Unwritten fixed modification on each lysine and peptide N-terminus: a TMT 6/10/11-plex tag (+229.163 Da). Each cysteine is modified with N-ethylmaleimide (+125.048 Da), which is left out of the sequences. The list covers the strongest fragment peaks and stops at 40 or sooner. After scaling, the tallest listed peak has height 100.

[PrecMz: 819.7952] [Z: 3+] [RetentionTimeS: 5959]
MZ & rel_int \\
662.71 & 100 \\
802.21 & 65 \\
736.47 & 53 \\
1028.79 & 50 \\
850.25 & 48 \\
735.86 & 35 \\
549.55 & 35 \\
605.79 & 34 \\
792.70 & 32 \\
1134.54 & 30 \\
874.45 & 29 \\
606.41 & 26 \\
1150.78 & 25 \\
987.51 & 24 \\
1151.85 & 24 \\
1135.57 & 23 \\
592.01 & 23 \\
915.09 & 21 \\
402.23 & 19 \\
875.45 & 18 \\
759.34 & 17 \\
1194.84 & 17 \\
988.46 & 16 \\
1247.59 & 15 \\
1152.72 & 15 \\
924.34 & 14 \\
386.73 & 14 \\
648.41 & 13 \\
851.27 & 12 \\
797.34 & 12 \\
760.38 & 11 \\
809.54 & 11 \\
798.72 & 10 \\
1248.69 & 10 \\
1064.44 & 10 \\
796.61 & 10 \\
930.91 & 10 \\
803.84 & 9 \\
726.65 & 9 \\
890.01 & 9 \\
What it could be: {"KNAPCILFIDEIDAVGR": "high, 99%"}
Calculated mass: 2456.3503 Da | Mass error: +5.5 ppm | Intensity explained: 59% | Bond coverage: 9 of 16 | Species: Mus musculus
Ions assigned:
- b7++, 662.71
- b13++, 1028.79
- b10++, 850.25
- b8++, 735.86
- b5++, 549.55
- b6++, 605.79
- b9++, 792.70
- y10+, 1134.54
- y8+, 874.45
- y9+, 987.51
- y10+ isotope, 1135.57
- y4+, 402.23
- y8+ isotope, 875.45
- y7+, 759.34
- y9+ isotope, 988.46
- y11+, 1247.59
- b3++, 386.73
- y7+ isotope, 760.38
- y11+ isotope, 1248.69
- b14++, 1064.44

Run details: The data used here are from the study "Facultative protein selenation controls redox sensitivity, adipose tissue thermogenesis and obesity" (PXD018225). Source species: Mus musculus. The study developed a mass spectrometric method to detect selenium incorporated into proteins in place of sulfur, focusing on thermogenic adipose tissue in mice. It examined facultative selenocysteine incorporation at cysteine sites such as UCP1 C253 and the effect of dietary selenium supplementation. Enzyme: trypsin. Setup: LTQ Orbitrap Velos, CID. Low-resolution MS/MS; allow 0.5 m/z on fragment masses.